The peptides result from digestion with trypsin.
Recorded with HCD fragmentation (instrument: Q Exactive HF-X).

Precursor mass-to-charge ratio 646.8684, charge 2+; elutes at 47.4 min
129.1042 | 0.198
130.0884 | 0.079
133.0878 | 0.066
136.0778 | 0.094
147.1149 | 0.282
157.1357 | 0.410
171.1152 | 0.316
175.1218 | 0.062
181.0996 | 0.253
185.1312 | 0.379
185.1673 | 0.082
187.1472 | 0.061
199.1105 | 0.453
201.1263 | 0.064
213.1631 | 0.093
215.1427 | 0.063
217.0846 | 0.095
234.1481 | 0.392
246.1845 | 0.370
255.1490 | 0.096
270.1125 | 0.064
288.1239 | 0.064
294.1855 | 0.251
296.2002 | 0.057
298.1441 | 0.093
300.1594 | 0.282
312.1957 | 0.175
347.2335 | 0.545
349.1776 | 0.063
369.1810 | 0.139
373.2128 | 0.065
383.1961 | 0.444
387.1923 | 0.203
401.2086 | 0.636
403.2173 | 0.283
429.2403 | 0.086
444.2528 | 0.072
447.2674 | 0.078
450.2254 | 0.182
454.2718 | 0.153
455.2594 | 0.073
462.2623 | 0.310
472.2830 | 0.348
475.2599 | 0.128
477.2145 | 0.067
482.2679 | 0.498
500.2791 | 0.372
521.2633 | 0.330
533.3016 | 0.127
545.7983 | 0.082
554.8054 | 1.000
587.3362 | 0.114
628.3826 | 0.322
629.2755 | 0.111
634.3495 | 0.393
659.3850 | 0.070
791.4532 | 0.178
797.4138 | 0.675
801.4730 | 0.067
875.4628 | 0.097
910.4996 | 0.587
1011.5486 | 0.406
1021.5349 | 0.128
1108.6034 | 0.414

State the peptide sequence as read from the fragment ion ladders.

The neutral mass of the precursor (m/z 646.8684, 2+) is 1291.722 Da.

y ladder (C-terminus first), start = water + proton (19.018):
y1 147.1149: +128.0971 = K
y2 234.1481: +87.0332 = S
y3 349.1776: +115.0295 = D
y4 450.2254: +101.0478 = T
y5 521.2633: +71.0379 = A
y6 634.3495: +113.0862 = L/I
y7 797.4138: +163.0643 = Y
y8 910.4996: +113.0858 = L/I
y9 1011.5486: +101.0490 = T
y10 1108.6034: +97.0548 = P
From the last y ion to the whole peptide (MH+): 184.13 = maybe A + L/I; order not shown

b ladder, starting at 1.007 for a proton, read from the N-terminus:
b2 185.1312: +184.1239 = maybe A + L/I; order not shown
b ion 659.3850: +474.2538 = an unassigned stretch

From these steps alone: [184.1239 Da]PTLYLATDSK. I and L are not distinguished.

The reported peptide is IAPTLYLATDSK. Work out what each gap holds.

- IA: calculated 184.121, observed 184.1239
Its calculated mass is 1291.702 Da, and the precursor gives 1291.722.

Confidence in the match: 0.99
Matched peaks: 129.10 is y1-H2O, 130.09 is y1-NH3, 136.08 is imm(Y), 147.11 is y1, 157.14 is a2, 185.13 is b2, 234.15 is y2, 270.11 is internal-ATD-H2O, 288.12 is internal-ATD, 294.19 is internal-PTL-H2O, 312.20 is internal-PTL, 349.18 is y3, 401.21 is internal-LATD, 450.23 is y4, 475.26 is internal-PTLY, 521.26 is y5, 545.80 is y10-H2O++, 554.81 is y10++, 634.35 is y6, 659.39 is b6, 797.41 is y7, 910.50 is y8, 1011.55 is y9, 1108.60 is y10